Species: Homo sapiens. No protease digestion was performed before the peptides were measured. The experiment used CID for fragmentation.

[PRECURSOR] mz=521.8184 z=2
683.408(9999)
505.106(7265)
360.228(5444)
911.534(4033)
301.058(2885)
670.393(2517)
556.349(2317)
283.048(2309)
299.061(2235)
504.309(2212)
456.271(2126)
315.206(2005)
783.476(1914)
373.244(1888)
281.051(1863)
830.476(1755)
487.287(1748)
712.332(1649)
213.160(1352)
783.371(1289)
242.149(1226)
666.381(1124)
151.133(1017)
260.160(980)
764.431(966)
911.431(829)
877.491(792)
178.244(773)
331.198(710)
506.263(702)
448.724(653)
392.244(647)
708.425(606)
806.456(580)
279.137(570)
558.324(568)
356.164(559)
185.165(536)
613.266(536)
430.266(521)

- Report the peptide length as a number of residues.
  Number of residues: 9.

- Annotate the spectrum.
  y2 +QL: 260.160
y3 +L: 373.244
y4 +N: 487.287
y6 +PV: 683.408
y7 +F: 830.476
b2 +VL: 213.160
b3 +F: 360.228
b5 +PV: 556.349
b6 +N: 670.393
b7 +L: 783.476
b8 +Q: 911.534
y2-H2O: 242.149
y6-NH3: 666.381
a2: 185.165

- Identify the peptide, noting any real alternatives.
  VLFPVNLQL (confidence 0.99)

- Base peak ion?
  That peak, m/z 683.408, is y6: the last 6 residues (PVNLQL), charge 1+.

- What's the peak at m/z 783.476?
  That peak, m/z 783.476, is b7: the first 7 residues (VLFPVNL), charge 1+.

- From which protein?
  Complement receptor type 1 (CR1, P17927), residues 370 to 378.